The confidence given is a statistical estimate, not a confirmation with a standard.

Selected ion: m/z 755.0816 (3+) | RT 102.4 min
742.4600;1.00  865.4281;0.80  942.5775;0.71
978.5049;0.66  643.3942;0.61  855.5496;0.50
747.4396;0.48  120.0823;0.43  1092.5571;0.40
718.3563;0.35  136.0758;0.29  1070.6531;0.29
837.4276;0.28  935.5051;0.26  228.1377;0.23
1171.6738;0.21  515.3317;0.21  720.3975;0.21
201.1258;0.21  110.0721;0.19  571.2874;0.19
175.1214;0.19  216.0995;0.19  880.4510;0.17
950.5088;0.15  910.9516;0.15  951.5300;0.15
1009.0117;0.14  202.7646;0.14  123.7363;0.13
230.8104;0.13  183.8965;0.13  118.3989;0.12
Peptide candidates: {"ADREVFFINTQSIVQLVQR": 0.99}
PTMs: none | Bonds covered: 12 of 18 | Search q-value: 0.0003 | Protein match: Acetyl-CoA carboxylase 2 (ACACB, O00763) | Location: 1099-1117 | Protein's organism: Homo sapiens
Fragment matches:
742.46  y6
865.43  b7
942.58  y8
978.50  b8
643.39  y5
855.55  y7
120.08  imm(F)
1092.56  b9
718.36  b6
1070.65  y9
837.43  a7
228.14  IN internal
1171.67  y10
515.33  y4
201.13  SI internal
571.29  b5
175.12  y1
216.10  NT internal

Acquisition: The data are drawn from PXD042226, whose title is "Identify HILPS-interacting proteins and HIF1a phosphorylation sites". Sample species: Homo sapiens. Experimental condition: material: RNA pull-down eluate; treatment: bait: biotinylated antisense HILPS RNA (control). The peptides come from proteins digested with trypsin. Fragmentation: HCD; instrument: Q Exactive.